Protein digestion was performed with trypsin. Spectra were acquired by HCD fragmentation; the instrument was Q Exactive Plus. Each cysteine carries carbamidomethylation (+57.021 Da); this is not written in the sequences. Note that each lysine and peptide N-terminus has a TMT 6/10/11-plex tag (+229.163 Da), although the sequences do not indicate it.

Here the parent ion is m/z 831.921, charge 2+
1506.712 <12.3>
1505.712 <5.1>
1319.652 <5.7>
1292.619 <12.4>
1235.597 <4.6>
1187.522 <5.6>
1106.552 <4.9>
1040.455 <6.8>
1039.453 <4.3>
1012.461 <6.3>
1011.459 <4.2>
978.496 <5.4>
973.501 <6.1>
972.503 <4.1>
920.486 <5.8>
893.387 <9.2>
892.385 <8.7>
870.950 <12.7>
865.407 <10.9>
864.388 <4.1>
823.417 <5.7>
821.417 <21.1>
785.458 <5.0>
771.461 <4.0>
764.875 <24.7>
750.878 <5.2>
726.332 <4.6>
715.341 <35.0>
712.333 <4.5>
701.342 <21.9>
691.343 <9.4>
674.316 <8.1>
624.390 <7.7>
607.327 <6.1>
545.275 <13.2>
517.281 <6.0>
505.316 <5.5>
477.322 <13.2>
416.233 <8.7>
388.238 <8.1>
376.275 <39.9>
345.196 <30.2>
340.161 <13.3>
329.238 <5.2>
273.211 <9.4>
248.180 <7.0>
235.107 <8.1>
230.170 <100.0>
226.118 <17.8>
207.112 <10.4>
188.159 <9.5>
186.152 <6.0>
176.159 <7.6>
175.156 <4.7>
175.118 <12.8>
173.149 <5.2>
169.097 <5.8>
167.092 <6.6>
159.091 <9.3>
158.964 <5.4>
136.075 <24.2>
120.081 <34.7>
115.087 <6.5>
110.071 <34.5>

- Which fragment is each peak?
  230.170  whole tag
376.275  y1
120.081  imm(F)
345.196  b1
545.275  b3
477.322  y2
159.091  imm(W)
893.387  b5 isotope
892.385  b5
416.233  b2
388.238  a2
674.316  b4
624.390  y3
517.281  a3
1039.453  b6
1011.459  a6
864.388  a5
972.503  y5-NH3
771.461  y4

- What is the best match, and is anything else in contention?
    DAEEW[+31.9898]FFTK (confidence 0.90)

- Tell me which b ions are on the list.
  b1, b2, b3, b4, b5 and b6.